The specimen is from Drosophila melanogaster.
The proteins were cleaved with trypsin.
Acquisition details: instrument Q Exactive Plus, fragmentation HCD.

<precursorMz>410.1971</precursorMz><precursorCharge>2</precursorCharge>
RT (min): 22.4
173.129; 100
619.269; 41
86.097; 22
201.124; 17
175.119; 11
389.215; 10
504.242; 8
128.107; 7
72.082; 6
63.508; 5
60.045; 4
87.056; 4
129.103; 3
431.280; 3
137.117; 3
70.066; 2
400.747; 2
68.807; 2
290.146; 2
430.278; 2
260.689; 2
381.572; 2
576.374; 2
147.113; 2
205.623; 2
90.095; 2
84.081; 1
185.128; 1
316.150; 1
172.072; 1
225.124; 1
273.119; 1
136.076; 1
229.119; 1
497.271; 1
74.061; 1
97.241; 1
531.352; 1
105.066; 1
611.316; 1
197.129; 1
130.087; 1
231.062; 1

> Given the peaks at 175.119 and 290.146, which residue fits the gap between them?
Difference 115.027, in line with aspartate (D) (residue mass 115.027).

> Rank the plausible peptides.
SIDDVDR (strong, 90%)

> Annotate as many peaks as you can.
y1	175.119
y2	290.146
y3	389.215
y4	504.242
y5	619.269
b2	201.124
b3	316.150
y2-NH3	273.119
a1	60.045
a2	173.129
internal ID	229.119
internal DD	231.062
immonium V	72.082
immonium L/I	86.097

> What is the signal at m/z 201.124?
The peak at m/z 201.124 belongs to b2, i.e. the first 2 residues (SI), charge 1+.

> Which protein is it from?
Stromal interaction molecule homolog (Stim, P83094), residues 467 to 473 (shared; other genes: 2).